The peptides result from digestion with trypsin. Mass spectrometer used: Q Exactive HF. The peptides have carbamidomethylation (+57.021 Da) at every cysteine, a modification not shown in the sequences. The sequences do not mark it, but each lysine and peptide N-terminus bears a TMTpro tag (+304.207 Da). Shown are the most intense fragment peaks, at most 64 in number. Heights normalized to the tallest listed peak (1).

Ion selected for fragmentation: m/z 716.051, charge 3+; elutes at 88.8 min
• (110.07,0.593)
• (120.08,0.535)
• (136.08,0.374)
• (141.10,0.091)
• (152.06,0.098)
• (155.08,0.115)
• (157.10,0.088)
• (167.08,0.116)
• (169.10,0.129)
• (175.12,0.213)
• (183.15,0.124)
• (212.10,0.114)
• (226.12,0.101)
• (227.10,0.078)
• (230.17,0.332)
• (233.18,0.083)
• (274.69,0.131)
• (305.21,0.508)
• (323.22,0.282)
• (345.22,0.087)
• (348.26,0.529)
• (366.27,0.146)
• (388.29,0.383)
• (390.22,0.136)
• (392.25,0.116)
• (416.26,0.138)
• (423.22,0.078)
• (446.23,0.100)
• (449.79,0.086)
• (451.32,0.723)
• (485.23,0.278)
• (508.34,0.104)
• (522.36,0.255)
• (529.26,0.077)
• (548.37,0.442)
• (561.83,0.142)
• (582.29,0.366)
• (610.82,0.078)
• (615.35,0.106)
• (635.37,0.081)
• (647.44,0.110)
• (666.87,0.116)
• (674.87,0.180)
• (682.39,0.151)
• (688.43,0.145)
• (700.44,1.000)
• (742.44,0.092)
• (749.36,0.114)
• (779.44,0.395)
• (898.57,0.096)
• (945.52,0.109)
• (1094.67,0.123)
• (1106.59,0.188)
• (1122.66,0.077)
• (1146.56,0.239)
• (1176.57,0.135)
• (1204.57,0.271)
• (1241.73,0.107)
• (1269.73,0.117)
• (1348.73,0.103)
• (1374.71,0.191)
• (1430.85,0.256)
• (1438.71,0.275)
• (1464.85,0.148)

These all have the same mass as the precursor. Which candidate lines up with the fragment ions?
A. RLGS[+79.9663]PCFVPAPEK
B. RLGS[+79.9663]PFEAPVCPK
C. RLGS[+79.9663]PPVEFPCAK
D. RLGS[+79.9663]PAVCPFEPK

C, sequence RLGS[+79.9663]PPVEFPCAK. Totals of matched b and y ions: 3 for A, 5 for B, 8 for C and 5 for D.

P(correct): 0.99
Assigned peaks: 120.08 immonium F | 305.21 tag ion | 390.22 y4^2+ | 423.22 internal PPVE | 451.32 y1 | 522.36 y2 | 561.83 b8-H3PO4^2+ | 610.82 b8^2+ | 635.37 b9-H3PO4^2+ | 674.87 y9^2+ | 682.39 y3 | 700.44 b4-H3PO4 | 749.36 y10-H2O^2+ | 779.44 y4 | 1122.66 b8-H3PO4 | 1269.73 b9-H3PO4 | 1348.73 y9